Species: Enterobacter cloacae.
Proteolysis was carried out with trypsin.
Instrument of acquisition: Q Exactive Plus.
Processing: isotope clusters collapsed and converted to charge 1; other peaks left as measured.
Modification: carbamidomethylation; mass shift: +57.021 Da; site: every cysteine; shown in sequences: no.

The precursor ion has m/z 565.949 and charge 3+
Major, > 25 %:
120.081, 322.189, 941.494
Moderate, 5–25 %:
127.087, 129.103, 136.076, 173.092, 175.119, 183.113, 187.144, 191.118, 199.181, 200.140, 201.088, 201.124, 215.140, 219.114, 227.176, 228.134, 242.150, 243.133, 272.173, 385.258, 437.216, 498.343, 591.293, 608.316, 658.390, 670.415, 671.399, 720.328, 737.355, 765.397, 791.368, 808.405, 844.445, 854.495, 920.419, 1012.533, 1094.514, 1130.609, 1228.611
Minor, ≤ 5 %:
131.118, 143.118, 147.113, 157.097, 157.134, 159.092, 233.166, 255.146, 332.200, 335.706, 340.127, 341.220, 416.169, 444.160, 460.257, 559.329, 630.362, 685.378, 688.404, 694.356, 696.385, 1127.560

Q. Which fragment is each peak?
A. 322.19 = y2; 120.08 = Imm-F; 191.12 = a2; 175.12 = y1; 219.11 = b2; 437.22 = y3; 720.33 = y5-NH3; 791.37 = y6-NH3; 808.41 = y6; 608.32 = y4; 591.29 = y4-NH3; 737.36 = y5; 920.42 = y7-NH3; 460.26 = b4; 630.36 = b6; 341.22 = int. IQV; 559.33 = b5; 332.20 = b3

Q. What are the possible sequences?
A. AFIQVAEEAEK[+43.0058]DFR (probable)

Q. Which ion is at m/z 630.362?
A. m/z 630.362 is labelled b6, which refers to the first 6 residues (AFIQVA), charge 1+.